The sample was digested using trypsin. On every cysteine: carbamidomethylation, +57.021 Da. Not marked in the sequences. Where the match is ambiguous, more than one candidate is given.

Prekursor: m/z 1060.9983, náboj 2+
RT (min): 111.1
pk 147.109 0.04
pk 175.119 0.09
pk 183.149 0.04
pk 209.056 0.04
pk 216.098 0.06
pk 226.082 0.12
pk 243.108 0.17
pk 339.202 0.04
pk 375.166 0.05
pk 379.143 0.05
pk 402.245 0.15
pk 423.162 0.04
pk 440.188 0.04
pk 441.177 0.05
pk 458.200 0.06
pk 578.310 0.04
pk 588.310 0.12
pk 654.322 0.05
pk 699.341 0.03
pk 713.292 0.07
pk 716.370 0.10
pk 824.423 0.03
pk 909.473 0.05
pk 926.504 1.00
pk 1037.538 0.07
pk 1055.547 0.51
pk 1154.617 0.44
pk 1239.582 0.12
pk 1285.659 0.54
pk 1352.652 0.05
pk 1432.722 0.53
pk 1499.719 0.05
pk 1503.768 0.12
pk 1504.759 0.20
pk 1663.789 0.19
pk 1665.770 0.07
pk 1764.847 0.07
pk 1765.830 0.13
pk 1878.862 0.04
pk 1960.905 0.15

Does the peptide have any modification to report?
No, there is none to report.

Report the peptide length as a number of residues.
19 amino acid residues.

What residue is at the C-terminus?
Arginine [R].

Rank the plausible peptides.
NQNTCAFMVEPIQGEAGVR
Confidence in the match: 0.99

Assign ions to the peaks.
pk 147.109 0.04 [n/a]
pk 175.119 0.09 [y1]
pk 183.149 0.04 [n/a]
pk 209.056 0.04 [n/a]
pk 216.098 0.06 [int. NT]
pk 226.082 0.12 [b2-NH3]
pk 243.108 0.17 [b2]
pk 339.202 0.04 [int. PIQ]
pk 375.166 0.05 [n/a]
pk 379.143 0.05 [int. CAF]
pk 402.245 0.15 [y4]
pk 423.162 0.04 [n/a]
pk 440.188 0.04 [b4-H2O]
pk 441.177 0.05 [b4-NH3]
pk 458.200 0.06 [b4]
pk 578.310 0.04 [n/a]
pk 588.310 0.12 [y6]
pk 654.322 0.05 [n/a]
pk 699.341 0.03 [y7-NH3]
pk 713.292 0.07 [n/a]
pk 716.370 0.10 [y7]
pk 824.423 0.03 [n/a]
pk 909.473 0.05 [y9-NH3]
pk 926.504 1.00 [y9]
pk 1037.538 0.07 [y10-H2O]
pk 1055.547 0.51 [y10]
pk 1154.617 0.44 [y11]
pk 1239.582 0.12 [n/a]
pk 1285.659 0.54 [y12]
pk 1352.652 0.05 [n/a]
pk 1432.722 0.53 [y13]
pk 1499.719 0.05 [n/a]
pk 1503.768 0.12 [y14]
pk 1504.759 0.20 [y14+i]
pk 1663.789 0.19 [y15]
pk 1665.770 0.07 [n/a]
pk 1764.847 0.07 [y16]
pk 1765.830 0.13 [n/a]
pk 1878.862 0.04 [n/a]
pk 1960.905 0.15 [n/a]

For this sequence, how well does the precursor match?
Taking 1060.9962 as the calculated m/z, the error equals +2.0 ppm.

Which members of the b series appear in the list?
b2 and b4.

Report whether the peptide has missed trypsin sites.
No missed sites.

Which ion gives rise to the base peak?
The signal at m/z 926.504 corresponds to y9, namely the last 9 residues (PIQGEAGVR), charge 1+.